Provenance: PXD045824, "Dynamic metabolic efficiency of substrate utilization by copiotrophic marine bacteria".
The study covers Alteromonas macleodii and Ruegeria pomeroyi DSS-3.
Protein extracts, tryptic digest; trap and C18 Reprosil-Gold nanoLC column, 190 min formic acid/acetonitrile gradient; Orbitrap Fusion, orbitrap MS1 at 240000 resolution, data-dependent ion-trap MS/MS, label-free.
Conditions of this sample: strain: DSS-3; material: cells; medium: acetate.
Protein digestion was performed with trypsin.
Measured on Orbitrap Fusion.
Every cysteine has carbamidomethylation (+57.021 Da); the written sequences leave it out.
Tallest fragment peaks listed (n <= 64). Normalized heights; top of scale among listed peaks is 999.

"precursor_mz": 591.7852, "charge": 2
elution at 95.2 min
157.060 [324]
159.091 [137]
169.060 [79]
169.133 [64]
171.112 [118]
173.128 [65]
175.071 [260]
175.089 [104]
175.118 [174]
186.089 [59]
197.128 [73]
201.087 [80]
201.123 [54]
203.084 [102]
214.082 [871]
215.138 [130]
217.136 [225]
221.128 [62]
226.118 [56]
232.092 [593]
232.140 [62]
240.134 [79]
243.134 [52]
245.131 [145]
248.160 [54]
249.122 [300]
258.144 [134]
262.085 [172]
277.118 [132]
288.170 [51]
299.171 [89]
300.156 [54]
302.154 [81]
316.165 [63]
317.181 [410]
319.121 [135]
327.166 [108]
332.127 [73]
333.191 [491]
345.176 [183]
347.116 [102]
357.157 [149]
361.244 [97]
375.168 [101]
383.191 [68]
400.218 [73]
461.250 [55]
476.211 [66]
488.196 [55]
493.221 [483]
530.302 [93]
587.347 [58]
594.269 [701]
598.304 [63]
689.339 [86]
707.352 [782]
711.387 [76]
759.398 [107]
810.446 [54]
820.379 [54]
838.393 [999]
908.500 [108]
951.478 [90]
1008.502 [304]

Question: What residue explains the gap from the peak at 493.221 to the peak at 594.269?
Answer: gap=101.048; residue=threonine (T); residue mass=101.048

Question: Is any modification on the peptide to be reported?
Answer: None to report.

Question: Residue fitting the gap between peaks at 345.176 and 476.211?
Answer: The gap equals 131.035 and corresponds to methionine (M), which has a residue mass of 131.040.

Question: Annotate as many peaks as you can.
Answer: 333.191 (y2); 493.221 (y3); 594.269 (y4); 707.352 (y5); 838.393 (y6); 951.478 (y7); 1008.502 (y8); 175.071 (b2); 232.092 (b3); 345.176 (b4); 476.211 (b5); 316.165 (y2-NH3); 689.339 (y5-H2O); 820.379 (y6-H2O); 157.060 (b2-H2O); 214.082 (b3-H2O); 327.166 (b4-H2O); 317.181 (a4); 171.112 (internal-GL); 197.128 (internal-LT-H2O); 215.138 (internal-LT); 217.136 (internal-LM-CO); 240.134 (internal-SGL-H2O); 245.131 (internal-LM); 258.144 (internal-SGL); 262.085 (internal-TC); 302.154 (internal-GLM); 319.121 (internal-CW-CO); 347.116 (internal-CW); 357.157 (internal-LTC-H2O); 375.168 (internal-LTC); 159.091 (imm W)

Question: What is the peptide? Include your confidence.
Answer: SSGLMLTCWK
Confidence in the match: near certain, 99%

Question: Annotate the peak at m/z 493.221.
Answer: The peak at m/z 493.221 comes from y3, that is, the last 3 residues (CWK), charge 1+.